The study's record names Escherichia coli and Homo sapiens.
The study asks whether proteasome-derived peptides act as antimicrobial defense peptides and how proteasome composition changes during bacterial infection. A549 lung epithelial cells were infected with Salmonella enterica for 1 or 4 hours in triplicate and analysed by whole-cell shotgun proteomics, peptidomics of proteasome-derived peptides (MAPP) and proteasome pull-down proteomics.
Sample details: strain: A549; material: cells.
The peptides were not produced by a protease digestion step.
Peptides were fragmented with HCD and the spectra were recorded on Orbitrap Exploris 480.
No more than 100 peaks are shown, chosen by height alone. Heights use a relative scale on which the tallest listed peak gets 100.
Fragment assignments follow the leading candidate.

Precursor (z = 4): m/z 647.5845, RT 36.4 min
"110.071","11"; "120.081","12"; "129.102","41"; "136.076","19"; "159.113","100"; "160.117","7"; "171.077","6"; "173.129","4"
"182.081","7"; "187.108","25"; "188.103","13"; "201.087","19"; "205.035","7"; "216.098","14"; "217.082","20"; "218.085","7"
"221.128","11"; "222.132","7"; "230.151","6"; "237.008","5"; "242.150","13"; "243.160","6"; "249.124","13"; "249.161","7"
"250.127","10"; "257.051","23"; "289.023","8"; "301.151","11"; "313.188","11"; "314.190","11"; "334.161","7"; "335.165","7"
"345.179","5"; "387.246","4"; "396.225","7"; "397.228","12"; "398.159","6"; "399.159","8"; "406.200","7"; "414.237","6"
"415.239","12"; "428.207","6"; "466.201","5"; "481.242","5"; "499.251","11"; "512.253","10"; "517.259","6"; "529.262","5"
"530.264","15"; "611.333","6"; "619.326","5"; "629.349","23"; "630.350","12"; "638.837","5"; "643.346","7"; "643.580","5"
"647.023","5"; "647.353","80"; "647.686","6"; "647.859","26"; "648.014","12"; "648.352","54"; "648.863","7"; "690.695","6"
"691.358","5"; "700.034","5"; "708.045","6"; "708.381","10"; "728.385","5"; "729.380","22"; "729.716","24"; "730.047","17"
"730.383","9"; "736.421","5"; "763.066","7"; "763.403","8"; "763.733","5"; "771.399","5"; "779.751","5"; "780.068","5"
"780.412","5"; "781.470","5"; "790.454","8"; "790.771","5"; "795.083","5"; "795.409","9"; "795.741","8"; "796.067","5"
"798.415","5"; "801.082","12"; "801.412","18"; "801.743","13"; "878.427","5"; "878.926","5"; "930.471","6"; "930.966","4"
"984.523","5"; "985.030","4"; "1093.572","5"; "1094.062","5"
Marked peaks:
136.076,imm. Y
159.113,a2
160.117,a2 isotope
187.108,b2
201.087,y2-H2O
301.151,b3
406.200,int. YIE
481.242,b5-H2O
499.251,b5
728.385,b7
729.380,y20 3+
729.716,y20 3+ isotope
730.047,y20 3+ 2nd isotope
730.383,y20 3+ 3rd isotope
736.421,y6
763.066,y21 3+
763.403,y21 3+ isotope
763.733,y21 3+ 2nd isotope
798.415,y15 2+
801.082,y22 3+
801.412,y22 3+ isotope
801.743,y22 3+ 2nd isotope
930.471,y17 2+
930.966,y17 2+ isotope
1093.572,y20 2+
Suggested sequence: SVNTPTKTYGM[Oxidation]GKGRAADLKYIEA
Estimated confidence: good, 90%
Modified residues: oxidation on M11; Error: -0.9 ppm; Intensity explained: 32%; Bonds covered: 7 of 23; From protein: UDP-glucose 6-dehydrogenase (UGDH, O60701); Species: Homo sapiens; Measured neutral mass: 2586.309 Da; Order not shown by the fragments: S1-V2, T6-K7, T8-Y9, G10-D18, L19-A24